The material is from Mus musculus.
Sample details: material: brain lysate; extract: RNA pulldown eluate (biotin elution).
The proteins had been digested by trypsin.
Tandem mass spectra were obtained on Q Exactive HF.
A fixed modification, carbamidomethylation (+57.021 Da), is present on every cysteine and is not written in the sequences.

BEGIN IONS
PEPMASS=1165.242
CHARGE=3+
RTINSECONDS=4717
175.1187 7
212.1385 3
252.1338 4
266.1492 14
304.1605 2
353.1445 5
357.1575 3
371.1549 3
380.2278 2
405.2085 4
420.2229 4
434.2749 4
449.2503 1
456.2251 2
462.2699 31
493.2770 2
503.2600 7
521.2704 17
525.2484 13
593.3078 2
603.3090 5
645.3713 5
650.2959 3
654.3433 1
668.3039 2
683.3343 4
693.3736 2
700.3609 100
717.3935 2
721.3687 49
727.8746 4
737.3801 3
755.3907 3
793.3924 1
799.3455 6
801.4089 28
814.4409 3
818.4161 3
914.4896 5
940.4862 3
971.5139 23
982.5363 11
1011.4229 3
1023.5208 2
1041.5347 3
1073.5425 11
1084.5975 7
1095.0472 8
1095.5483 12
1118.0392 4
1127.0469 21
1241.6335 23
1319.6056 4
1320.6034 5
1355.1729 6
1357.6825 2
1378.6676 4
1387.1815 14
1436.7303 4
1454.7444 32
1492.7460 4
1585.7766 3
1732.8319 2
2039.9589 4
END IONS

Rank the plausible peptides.
GAMPPAPVPPGTPAPPGPATM[Oxidation]MPDGTLGLTPPTTER
How sure: fairly confident, 95%
Competing matches: n/a

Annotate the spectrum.
175.1187 = y1+ | 252.1338 = PPG internal | 266.1492 = PPA internal | 304.1605 = y2+ | 357.1575 = b4+ | 371.1549 = PDGT internal | 405.2085 = y3+ | 420.2229 = PAPPG internal | 462.2699 = PPAPV internal | 521.2704 = PPGTPA internal | 525.2484 = b6+ | 603.3090 = y5+ | 683.3343 = y6-NH3+ | 693.3736 = a8+ | 700.3609 = y6+ | 721.3687 = b8+ | 727.8746 = y14++ | 793.3924 = y15++ | 801.4089 = y7+ | 818.4161 = b9+ | 914.4896 = y8+ | 971.5139 = y9+ | 1073.5425 = b12+ | 1084.5975 = y10+ | 1095.0472 = y22-CH4SO++ | 1095.5483 = y22-CH4SO++ isotope | 1118.0392 = y22-H2O++ | 1127.0469 = y22++ | 1241.6335 = b14+ | 1355.1729 = y28-CH4SO++ | 1357.6825 = y13+ | 1378.6676 = y28-NH3++ | 1387.1815 = y28++ | 1454.7444 = y14+ | 1492.7460 = b17+ | 1585.7766 = y15+ | 1732.8319 = y16+ | 2039.9589 = b22+

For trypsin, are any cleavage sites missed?
No.

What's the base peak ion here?
For m/z 700.3609, the assignment is y6+: the last 6 residues (PPTTER), charge 1+.

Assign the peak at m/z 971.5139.
That's y9+ at m/z 971.5139, in other words the last 9 residues (GLTPPTTER), charge 1+.